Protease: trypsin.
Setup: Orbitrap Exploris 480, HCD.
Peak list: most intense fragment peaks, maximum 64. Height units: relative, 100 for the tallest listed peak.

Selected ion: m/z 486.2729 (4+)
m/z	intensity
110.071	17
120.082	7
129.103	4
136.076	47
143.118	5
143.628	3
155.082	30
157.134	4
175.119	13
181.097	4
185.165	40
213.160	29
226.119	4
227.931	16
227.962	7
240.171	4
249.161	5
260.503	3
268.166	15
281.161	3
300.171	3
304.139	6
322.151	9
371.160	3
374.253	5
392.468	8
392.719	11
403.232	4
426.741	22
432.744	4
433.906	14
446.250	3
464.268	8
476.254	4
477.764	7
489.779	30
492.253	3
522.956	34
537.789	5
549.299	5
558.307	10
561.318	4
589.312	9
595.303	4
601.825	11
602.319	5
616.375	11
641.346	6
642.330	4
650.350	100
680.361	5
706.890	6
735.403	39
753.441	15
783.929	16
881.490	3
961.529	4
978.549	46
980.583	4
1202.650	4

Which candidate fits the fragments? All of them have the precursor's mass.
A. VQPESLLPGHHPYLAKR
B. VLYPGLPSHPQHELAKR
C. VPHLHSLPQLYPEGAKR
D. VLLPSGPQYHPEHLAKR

Answer: B

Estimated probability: 99%
Matched peaks: 110.071 immonium H, 136.076 immonium Y, 155.082 internal PG, 175.119 y1+, 185.165 a2+, 213.160 b2+, 226.119 internal PQ, 268.166 internal PGL, 304.139 internal PSH-H2O, 322.151 internal PSH, 374.253 y3+, 392.468 y14++++, 392.719 y14++++ M+1, 433.906 y11+++, 489.779 y8++, 522.956 y14+++, 549.299 y9-H2O++, 558.307 y9++, 589.312 internal PGLPSH, 601.825 y10++, 616.375 y5+, 641.346 y11-H2O++, 650.350 y11++, 706.890 y12++, 735.403 y13++, 753.441 y6+, 783.929 y14++, 881.490 y7+, 961.529 y8-NH3+, 978.549 y8+, 1202.650 y10+